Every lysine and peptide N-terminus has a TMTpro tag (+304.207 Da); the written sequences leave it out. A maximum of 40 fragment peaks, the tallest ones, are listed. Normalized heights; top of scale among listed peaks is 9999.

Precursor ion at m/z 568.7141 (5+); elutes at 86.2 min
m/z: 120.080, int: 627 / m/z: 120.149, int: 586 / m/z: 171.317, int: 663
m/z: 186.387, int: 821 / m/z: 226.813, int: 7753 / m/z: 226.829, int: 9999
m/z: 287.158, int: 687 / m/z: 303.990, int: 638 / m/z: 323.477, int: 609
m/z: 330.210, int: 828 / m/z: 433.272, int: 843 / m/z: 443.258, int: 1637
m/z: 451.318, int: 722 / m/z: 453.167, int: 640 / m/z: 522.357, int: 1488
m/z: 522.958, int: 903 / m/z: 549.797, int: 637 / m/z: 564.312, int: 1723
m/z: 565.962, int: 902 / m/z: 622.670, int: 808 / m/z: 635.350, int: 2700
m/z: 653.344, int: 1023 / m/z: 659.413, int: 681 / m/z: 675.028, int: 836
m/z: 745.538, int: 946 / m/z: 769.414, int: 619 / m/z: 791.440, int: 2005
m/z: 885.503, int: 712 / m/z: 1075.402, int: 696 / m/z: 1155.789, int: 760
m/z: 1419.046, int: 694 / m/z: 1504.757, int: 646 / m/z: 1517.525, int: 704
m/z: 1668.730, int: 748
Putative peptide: AGMAVGLAGLFIEAHPDPEHAK (fairly confident)
Elemental formula: C116[13C]14H205N29[15N]4O35S | Theoretical neutral mass: 2838.5348 Da | Precursor mass error: -0.2 ppm | Intensity explained: 32% | Neutral mass: 2838.534 Da | Order taken from the database: A1-G2, V5-G6, L7-E13, A14-D17, P18-E19
Fragment assignments: 451.318 y1; 522.357 y2; 659.413 y3; 330.210 y3^2+; 885.503 y5; 443.258 y5^2+; 653.344 y9^2+; 433.272 b2; 564.312 b3; 635.350 b4; 791.440 b6; 120.080 imm F

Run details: Digestion enzyme: trypsin. Measured on Orbitrap Fusion Lumos.